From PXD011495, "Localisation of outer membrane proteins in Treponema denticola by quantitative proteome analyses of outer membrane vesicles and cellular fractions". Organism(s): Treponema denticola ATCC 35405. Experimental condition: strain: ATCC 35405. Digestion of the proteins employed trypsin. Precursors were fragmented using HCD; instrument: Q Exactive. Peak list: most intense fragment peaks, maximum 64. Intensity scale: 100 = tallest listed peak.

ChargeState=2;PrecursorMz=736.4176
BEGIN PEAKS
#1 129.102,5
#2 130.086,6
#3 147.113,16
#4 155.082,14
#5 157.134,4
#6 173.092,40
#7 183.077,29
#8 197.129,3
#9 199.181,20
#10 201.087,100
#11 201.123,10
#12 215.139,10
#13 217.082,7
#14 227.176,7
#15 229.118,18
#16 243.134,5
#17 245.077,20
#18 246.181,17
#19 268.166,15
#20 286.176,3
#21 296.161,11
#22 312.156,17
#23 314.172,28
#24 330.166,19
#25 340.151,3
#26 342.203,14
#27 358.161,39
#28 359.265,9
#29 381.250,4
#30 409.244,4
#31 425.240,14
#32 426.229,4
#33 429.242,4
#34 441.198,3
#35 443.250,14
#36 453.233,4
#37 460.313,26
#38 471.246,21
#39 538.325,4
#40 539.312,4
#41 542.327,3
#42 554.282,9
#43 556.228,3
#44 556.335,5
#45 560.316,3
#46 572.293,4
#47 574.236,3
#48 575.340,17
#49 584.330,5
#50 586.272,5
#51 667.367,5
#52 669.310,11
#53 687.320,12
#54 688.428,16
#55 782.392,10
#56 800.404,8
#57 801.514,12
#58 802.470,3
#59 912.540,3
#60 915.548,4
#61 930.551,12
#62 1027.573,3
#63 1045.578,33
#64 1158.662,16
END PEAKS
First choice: EAIIDELLDTLVK, 0.99
Modifications: none | Precursor mass error: +1.7 ppm | Backbone bonds with an ion: 11 of 12 | Neutral mass: 1470.821 Da
Identified fragments: 147.11 (y1+), 246.18 (y2+), 359.27 (y3+), 460.31 (y4+), 575.34 (y5+), 688.43 (y6+), 801.51 (y7+), 930.55 (y8+), 1045.58 (y9+), 1158.66 (y10+), 201.09 (b2+), 314.17 (b3+), 129.10 (y1-H2O+), 130.09 (y1-NH3+), 912.54 (y8-H2O+), 1027.57 (y9-H2O+), 183.08 (b2-H2O+), 296.16 (b3-H2O+), 409.24 (b4-H2O+), 173.09 (a2+), 286.18 (a3+), 197.13 (int TL-H2O), 199.18 (int II-CO), 201.12 (int ID-CO), 215.14 (int TL), 217.08 (int DT), 227.18 (int II), 229.12 (int ID), 243.13 (int EL), 245.08 (int DE), 312.16 (int LDT-H2O), 330.17 (int LDT), 340.15 (int IDE-H2O), 342.20 (int IID), 358.16 (int IDE), 443.25 (int LLDT), 471.25 (int IIDE)